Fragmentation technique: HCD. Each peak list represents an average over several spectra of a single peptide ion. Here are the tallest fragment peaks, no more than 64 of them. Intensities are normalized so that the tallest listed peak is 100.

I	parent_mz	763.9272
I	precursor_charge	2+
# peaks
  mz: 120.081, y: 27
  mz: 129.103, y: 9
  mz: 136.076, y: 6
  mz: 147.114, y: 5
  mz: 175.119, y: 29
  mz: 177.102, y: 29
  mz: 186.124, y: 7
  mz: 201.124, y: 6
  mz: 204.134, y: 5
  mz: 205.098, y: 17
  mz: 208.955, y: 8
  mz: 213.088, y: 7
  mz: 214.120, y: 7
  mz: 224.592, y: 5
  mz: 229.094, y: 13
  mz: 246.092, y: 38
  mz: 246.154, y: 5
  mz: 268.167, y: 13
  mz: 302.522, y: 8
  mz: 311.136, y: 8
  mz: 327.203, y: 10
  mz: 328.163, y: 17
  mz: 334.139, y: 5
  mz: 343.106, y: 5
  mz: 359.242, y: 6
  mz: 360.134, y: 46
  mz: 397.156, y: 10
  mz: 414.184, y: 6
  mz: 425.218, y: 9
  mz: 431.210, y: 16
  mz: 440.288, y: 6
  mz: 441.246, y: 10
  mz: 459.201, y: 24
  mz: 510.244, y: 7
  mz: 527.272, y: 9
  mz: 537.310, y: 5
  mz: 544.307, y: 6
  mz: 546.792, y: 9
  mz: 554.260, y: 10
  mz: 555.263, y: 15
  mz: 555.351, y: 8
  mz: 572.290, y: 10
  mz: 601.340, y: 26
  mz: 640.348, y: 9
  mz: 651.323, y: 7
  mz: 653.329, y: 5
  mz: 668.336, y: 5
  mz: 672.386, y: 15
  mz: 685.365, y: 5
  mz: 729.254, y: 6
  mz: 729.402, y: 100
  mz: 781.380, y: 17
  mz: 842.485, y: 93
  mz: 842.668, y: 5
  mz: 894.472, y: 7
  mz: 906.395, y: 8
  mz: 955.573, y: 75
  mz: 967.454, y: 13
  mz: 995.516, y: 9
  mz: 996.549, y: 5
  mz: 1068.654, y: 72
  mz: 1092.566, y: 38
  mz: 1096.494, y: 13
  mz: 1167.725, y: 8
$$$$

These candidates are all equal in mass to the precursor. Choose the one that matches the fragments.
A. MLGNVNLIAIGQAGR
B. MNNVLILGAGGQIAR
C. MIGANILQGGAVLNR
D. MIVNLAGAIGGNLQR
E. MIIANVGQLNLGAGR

Option B: MNNVLILGAGGQIAR. b and y ion matches: 3 for A, 15 for B, 1 for C, 1 for D and 1 for E.

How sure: firm
Peaks accounted for: 175.12 (y1), 246.15 (y2), 359.24 (y3), 601.34 (y6), 672.39 (y7), 729.40 (y8), 842.49 (y9), 955.57 (y10), 1068.65 (y11), 1167.73 (y12), 246.09 (b2), 360.13 (b3), 459.20 (b4), 572.29 (b5), 685.37 (b6), 343.11 (b3-NH3), 555.26 (b5-NH3), 668.34 (b6-NH3), 431.21 (a4), 186.12 (int. NV-CO), 214.12 (int. NV), 229.09 (int. NN), 327.20 (int. NVL), 328.16 (int. NNV), 440.29 (int. NVLI), 441.25 (int. NNVL)